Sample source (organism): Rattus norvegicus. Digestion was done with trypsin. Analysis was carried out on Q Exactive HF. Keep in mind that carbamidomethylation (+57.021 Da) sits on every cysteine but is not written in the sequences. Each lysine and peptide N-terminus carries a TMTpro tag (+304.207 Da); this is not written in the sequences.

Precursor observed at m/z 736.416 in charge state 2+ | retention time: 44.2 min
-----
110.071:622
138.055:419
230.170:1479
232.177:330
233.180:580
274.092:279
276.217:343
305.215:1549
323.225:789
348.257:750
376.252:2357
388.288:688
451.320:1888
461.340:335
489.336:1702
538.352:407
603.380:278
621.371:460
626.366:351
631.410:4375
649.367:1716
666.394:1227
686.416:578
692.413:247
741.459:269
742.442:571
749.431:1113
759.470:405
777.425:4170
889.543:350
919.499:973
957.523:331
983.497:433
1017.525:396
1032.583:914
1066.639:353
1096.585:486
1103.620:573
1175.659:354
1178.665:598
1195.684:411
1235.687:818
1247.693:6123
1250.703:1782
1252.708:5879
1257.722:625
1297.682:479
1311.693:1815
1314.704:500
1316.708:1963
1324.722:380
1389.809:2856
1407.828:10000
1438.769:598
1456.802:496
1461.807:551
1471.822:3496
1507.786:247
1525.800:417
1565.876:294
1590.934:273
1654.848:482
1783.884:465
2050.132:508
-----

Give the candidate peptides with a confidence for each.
{"ALCQPM[Oxidation]K": "almost certain, 99%"}

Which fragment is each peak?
{"cleaved tag": 305.22, "a1": 348.26, "b1": 376.25, "y1": 451.32, "a2": 461.34, "b2": 489.34, "a3": 621.37, "y3-CH4SO": 631.41, "b3": 649.37, "a4": 749.43, "y4-CH4SO": 759.47, "b4": 777.43, "y5-CH4SO": 919.50, "y5": 983.50, "y6-CH4SO": 1032.58, "y6": 1096.59, "precursor": 1471.82}

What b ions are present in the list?
b1, b2, b3 and b4.

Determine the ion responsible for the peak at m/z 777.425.
The peak at m/z 777.425 is b4: the first 4 residues (ALCQ), charge 1+.

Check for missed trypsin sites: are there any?
Missed cleavages: none.